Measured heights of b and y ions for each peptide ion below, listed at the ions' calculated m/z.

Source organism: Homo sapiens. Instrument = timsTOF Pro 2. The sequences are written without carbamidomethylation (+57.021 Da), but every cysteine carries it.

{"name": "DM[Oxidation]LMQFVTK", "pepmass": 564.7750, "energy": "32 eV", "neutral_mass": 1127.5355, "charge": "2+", "masses": [248.160, 263.070, 347.229, 376.154, 494.297, 507.194, 622.356, 635.253, 753.396, 782.321, 866.480], "heights": [73, 34, 57, 80, 97, 42, 84, 43, 100, 27, 44], "label": ["y2", "b2", "y3", "b3", "y4", "b4", "y5", "b5", "y6", "b6", "y7"]}

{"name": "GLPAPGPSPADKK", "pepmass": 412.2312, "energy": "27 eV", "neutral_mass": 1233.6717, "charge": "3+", "masses": [448.745, 484.264, 493.277, 532.790, 896.484, 967.521], "heights": [100, 72, 45, 61, 59, 48], "label": ["y9++", "y10++", "b6", "y11++", "y9", "y10"]}

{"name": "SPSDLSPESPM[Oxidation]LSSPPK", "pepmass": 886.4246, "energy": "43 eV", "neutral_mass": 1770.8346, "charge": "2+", "masses": [500.235, 587.267, 872.455, 959.487, 1185.582, 1257.567, 1272.614], "heights": [78, 83, 88, 100, 36, 75, 45], "label": ["b5", "b6", "y8", "y9", "y11", "b12", "y12"]}

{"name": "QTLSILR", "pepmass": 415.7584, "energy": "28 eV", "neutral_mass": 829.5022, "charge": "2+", "masses": [288.203, 401.287, 488.319, 601.403, 656.398, 702.451], "heights": [37, 100, 32, 90, 22, 35], "label": ["y2", "y3", "y4", "y5", "b6", "y6"]}

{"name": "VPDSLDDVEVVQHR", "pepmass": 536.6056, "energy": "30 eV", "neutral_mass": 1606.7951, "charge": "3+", "masses": [605.315, 638.373, 706.344, 742.325, 754.871, 767.416, 970.436, 981.511, 1096.538], "heights": [100, 74, 36, 32, 81, 87, 39, 57, 64], "label": ["y10++", "y5", "y12++", "b7", "y13++", "y6", "b9", "y8", "y9"]}

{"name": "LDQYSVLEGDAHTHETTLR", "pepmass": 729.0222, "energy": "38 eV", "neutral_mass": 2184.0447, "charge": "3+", "masses": [357.177, 429.227, 490.298, 520.240, 533.275, 590.789, 607.272, 619.300, 619.341, 683.821, 706.341, 715.333, 740.363, 756.400, 789.897, 833.413, 857.448, 898.908, 914.945, 949.432, 978.974, 994.506, 1036.488], "heights": [47, 13, 19, 49, 96, 100, 16, 43, 22, 73, 31, 43, 67, 30, 68, 37, 35, 68, 46, 43, 65, 35, 36], "label": ["b3", "y7++", "y4", "b4", "y9++", "y10++", "b5", "y11++", "y5", "y12++", "b6", "b13++", "y13++", "y6", "y14++", "y15++", "y7", "b16++", "y16++", "b17++", "y17++", "y8", "y18++"]}

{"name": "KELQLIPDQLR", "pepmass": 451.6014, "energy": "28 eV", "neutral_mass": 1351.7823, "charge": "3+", "masses": [258.145, 416.262, 499.287, 531.289, 612.372, 628.341, 725.456], "heights": [88, 55, 9, 64, 57, 100, 67], "label": ["b2", "y3", "b4", "y4", "b5", "y5", "b6"]}

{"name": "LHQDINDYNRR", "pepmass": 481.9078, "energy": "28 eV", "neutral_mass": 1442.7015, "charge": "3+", "masses": [251.150, 304.667, 475.744, 494.236, 533.257, 597.286, 607.320, 608.326, 635.302, 665.816, 723.353, 836.390, 837.396, 950.480], "heights": [29, 27, 60, 25, 57, 100, 21, 6, 21, 43, 22, 15, 19, 3], "label": ["b2", "y4++", "y7++", "b4", "y8++", "y9++", "b5", "y4", "b10++", "y10++", "y5", "b7", "y6", "y7"]}

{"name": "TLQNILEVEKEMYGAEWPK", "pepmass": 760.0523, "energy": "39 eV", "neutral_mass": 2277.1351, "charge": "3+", "masses": [244.166, 343.198, 430.245, 457.241, 570.325, 619.797, 630.325, 649.354, 683.409, 684.319, 687.346, 733.853, 796.405, 798.374, 850.409, 854.916, 911.458, 911.520, 968.480, 981.450, 1032.509, 1040.562, 1066.522, 1110.492, 1238.587, 1297.700, 1367.630, 1466.698], "heights": [70, 58, 64, 49, 42, 41, 14, 87, 27, 46, 58, 40, 46, 35, 39, 100, 31, 23, 76, 34, 58, 62, 38, 13, 30, 35, 29, 5], "label": ["y2", "b3", "y3", "b4", "b5", "y10++", "y5", "b11++", "b6", "y11++", "y6", "y12++", "b13++", "y13++", "y7", "y14++", "y15++", "b8", "y16++", "y8", "y17++", "b9", "b18++", "y9", "y10", "b11", "y11", "y12"]}

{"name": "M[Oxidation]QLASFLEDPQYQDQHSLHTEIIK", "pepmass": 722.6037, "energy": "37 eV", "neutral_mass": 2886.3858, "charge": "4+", "masses": [389.185, 460.222, 502.324, 547.254, 603.371, 694.323, 724.878, 806.410, 807.407, 853.514, 870.439, 918.966, 940.546, 976.479, 1051.476, 1097.542, 1320.691], "heights": [79, 58, 43, 63, 75, 42, 43, 60, 33, 60, 51, 100, 31, 52, 44, 33, 31], "label": ["b3", "b4", "y4", "b5", "y5", "b6", "y12++", "y13++", "b7", "y7", "y14++", "y15++", "y8", "y16++", "b9", "y18++", "y11"]}

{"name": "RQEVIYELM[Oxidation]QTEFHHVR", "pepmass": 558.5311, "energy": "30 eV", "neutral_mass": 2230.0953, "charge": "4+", "masses": [285.167, 411.246, 414.210, 459.738, 463.236, 513.278, 527.265, 548.305, 600.783, 626.362, 657.325, 695.374, 721.846, 789.425, 803.378, 824.416, 918.468, 925.464, 1031.552, 1053.522, 1200.558], "heights": [38, 9, 43, 42, 39, 47, 35, 42, 100, 67, 55, 11, 76, 49, 42, 20, 24, 23, 15, 41, 22], "label": ["b2", "y3", "b3", "b7++", "y7++", "b4", "y8++", "y4", "y9++", "b5", "y10++", "y5", "y11++", "b6", "y12++", "y6", "b7", "y7", "b8", "y8", "y9"]}

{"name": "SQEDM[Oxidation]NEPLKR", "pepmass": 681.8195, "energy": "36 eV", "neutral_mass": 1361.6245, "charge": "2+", "masses": [303.214, 460.167, 513.351, 642.393, 756.436, 903.472, 1147.541], "heights": [95, 78, 100, 50, 65, 70, 33], "label": ["y2", "b4", "y4", "y5", "y6", "y7", "y9"]}

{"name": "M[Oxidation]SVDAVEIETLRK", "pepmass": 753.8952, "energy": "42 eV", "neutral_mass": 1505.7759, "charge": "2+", "masses": [235.075, 303.214, 334.143, 416.298, 449.170, 517.346, 520.207, 619.276, 646.388, 748.318, 759.472, 861.402, 888.515, 987.583, 1058.620, 1173.647, 1272.716, 1360.678], "heights": [49, 5, 41, 29, 50, 44, 52, 25, 56, 40, 74, 6, 100, 26, 64, 55, 46, 35], "label": ["b2", "y2", "b3", "y3", "b4", "y4", "b5", "b6", "y5", "b7", "y6", "b8", "y7", "y8", "y9", "y10", "y11", "b12"]}